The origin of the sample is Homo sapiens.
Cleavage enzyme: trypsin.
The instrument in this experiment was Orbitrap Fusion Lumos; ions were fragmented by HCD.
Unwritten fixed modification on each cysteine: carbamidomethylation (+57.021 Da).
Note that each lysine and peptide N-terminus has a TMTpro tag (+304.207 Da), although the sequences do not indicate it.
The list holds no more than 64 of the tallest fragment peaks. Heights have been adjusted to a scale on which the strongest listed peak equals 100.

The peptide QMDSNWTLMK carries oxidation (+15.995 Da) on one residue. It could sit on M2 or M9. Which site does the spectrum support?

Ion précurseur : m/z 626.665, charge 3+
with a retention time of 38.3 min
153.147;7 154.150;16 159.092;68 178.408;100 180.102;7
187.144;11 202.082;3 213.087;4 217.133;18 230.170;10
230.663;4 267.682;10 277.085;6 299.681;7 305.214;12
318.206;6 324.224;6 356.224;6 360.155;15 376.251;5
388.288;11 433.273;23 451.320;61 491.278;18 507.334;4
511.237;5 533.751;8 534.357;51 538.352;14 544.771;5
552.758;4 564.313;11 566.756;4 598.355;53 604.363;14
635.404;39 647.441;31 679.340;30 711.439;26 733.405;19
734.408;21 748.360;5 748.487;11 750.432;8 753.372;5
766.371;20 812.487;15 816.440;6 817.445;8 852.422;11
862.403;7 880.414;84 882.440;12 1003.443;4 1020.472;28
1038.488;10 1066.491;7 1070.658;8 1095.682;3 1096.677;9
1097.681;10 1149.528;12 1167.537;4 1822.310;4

Agreement with y_2 at 598.355, b_3 at 679.340 and b_5 at 880.414 is found for M9 but not for M2. M9 is the site: QMDSNWTLM[+15.9949]K.

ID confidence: almost certain
What each peak is: imm(W) at 159.092, internal-SN at 202.082, y_2-CH4SO 2+ at 267.682, y_2 2+ at 299.681, intact tag at 305.214, y_3-CH4SO 2+ at 324.224, y_3 2+ at 356.224, b_1 at 433.273, y_1 at 451.320, y_5-NH3 2+ at 491.278, y_2-CH4SO at 534.357, b_2 at 564.313, y_2 at 598.355, y_3-CH4SO at 647.441, b_3 at 679.340, y_3 at 711.439, b_4-H2O at 748.360, y_4-CH4SO at 748.487, b_4 at 766.371, y_4 at 812.487, a_5 at 852.422, b_5-H2O at 862.403, b_5 at 880.414, b_6 at 1066.491, b_7-H2O at 1149.528, b_7 at 1167.537